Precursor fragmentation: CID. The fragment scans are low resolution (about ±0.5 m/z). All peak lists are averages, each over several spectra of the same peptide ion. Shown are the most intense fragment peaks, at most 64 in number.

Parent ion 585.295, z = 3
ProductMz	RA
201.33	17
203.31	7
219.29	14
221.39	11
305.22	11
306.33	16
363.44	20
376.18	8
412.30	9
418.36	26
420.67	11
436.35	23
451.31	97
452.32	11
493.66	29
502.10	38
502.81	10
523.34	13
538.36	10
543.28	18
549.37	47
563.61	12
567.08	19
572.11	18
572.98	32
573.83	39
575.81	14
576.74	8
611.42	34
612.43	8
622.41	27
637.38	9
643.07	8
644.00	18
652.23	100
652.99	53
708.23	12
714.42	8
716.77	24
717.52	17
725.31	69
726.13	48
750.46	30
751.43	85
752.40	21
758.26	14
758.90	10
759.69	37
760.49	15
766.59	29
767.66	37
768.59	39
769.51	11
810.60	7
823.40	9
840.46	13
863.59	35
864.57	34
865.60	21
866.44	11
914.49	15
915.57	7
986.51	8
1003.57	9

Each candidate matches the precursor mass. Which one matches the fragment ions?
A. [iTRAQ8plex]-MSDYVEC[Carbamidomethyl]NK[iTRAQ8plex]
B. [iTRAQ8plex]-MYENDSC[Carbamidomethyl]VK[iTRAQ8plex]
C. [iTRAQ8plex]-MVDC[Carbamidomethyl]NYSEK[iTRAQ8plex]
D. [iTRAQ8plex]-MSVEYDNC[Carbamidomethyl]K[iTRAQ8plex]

Candidate D: [iTRAQ8plex]-MSVEYDNC[Carbamidomethyl]K[iTRAQ8plex]. b and y ions matched in the spectrum: 5 for A, 2 for B, 3 for C and 15 for D.

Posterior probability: 0.99
Interpreted peaks:
306.33 y(2)^2
363.44 y(3)^2
376.18 b(4)^2
420.67 y(4)^2
436.35 b(1)
451.31 y(1)
452.32 y(1) isotope
502.10 y(5)^2
523.34 b(2)
567.08 y(6)^2
611.42 y(2)
612.43 y(2) isotope
622.41 b(3)
652.23 b(8)^2
725.31 y(3)
751.43 b(4)
752.40 b(4) isotope
823.40 y(4)-17
840.46 y(4)
914.49 b(5)
915.57 b(5) isotope
986.51 y(5)-17
1003.57 y(5)